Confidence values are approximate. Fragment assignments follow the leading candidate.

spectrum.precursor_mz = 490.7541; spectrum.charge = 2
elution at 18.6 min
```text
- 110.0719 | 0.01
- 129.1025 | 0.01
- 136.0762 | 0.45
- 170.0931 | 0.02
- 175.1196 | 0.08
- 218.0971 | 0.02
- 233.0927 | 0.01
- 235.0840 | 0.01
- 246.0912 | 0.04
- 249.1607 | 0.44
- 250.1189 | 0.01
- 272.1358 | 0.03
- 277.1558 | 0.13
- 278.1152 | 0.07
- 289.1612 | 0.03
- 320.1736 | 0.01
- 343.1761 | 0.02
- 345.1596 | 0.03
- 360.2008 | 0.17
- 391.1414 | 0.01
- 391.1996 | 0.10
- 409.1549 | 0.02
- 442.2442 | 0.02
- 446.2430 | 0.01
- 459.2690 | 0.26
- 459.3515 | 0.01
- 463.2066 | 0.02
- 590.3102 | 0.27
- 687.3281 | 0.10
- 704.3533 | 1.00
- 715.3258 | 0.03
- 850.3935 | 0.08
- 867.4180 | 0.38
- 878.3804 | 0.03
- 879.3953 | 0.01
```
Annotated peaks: y(1) +R (175.1196) | y(2) +N (289.1612) | y(3) +A (360.2008) | y(4) +V (459.2690) | y(5) +M (590.3102) | y(6) +N (704.3533) | y(7) +Y (867.4180) | b(2) +IY (277.1558) | b(3) +N (391.1996) | y(2)-NH3 (272.1358) | y(3)-NH3 (343.1761) | y(4)-NH3 (442.2442) | y(6)-NH3 (687.3281) | y(7)-NH3 (850.3935) | a(2) (249.1607) | int NM-CO (218.0971) | int NM (246.0912) | int YN-CO (250.1189) | int YN (278.1152) | int NMV (345.1596) | int YNM (409.1549) | immonium Y (136.0762)
Interpretation: IYNMVANR, probability 99%
PTMs: none | Error: +2.8 ppm | Intensity explained: 95% | Cleavages seen: 7 of 7 | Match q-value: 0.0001 | Protein: Isoleucine--tRNA ligase (ileS, A0A1M6CHS0) | Residues: 440-447

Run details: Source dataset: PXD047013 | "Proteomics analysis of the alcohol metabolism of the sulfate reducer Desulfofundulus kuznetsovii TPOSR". Sample: Desulfofundulus sp. TPOSR. Digestion was done with trypsin. How were the spectra acquired? On Orbitrap Exploris 480, using HCD.